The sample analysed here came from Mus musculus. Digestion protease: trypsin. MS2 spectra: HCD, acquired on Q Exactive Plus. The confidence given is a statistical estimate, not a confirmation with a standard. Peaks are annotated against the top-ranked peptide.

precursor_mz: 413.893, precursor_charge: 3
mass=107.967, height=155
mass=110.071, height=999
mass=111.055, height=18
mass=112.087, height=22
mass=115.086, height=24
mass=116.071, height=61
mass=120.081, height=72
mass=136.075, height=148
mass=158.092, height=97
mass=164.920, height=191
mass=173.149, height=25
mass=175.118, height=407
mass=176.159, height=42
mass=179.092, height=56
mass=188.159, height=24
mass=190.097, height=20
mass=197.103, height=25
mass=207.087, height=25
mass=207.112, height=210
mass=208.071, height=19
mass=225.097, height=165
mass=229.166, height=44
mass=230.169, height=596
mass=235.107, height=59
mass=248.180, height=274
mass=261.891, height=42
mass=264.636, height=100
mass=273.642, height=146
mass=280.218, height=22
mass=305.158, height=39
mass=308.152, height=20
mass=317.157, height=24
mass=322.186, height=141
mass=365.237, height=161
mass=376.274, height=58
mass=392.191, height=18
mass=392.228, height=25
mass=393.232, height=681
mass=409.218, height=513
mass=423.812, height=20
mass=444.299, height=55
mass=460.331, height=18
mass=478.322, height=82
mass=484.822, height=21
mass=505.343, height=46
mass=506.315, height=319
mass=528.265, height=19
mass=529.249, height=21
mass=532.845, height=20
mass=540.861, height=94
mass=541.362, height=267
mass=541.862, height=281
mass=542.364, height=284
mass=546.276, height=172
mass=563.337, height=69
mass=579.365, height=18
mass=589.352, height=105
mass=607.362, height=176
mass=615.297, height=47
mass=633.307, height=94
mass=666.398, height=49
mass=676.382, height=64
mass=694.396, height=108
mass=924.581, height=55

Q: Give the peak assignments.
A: 110.071 imm. H, 112.087 imm. R-NH3, 120.081 imm. F, 136.075 imm. Y, 158.092 y1-NH3, 175.118 y1, 197.103 SH-CO internal, 207.087 SH-H2O internal, 207.112 SF-CO internal, 225.097 SH internal, 230.169 cleaved tag, 235.107 SF internal, 264.636 y4-H2O++, 273.642 y4++, 305.158 y2-NH3, 308.152 y5-H2O++, 317.157 y5++, 322.186 y2, 365.237 a1, 392.191 y3-NH3, 393.232 b1, 409.218 y3, 478.322 a2, 506.315 b2, 528.265 y4-H2O, 529.249 y4-NH3, 546.276 y4, 579.365 a3, 589.352 b3-H2O, 607.362 b3, 615.297 y5-H2O, 633.307 y5, 666.398 a4, 676.382 b4-H2O, 694.396 b4

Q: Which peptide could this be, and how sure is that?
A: (tmt)-YLTSHSFR [confident, 99%]

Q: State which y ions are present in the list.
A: y1, y2, y3, y4 and y5.

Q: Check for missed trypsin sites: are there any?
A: No missed sites.

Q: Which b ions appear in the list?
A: b1, b2, b3 and b4.

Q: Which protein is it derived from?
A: NEDD4-binding protein 2-like 2 (N4bp2, F8VQG7), residues 1657 to 1664.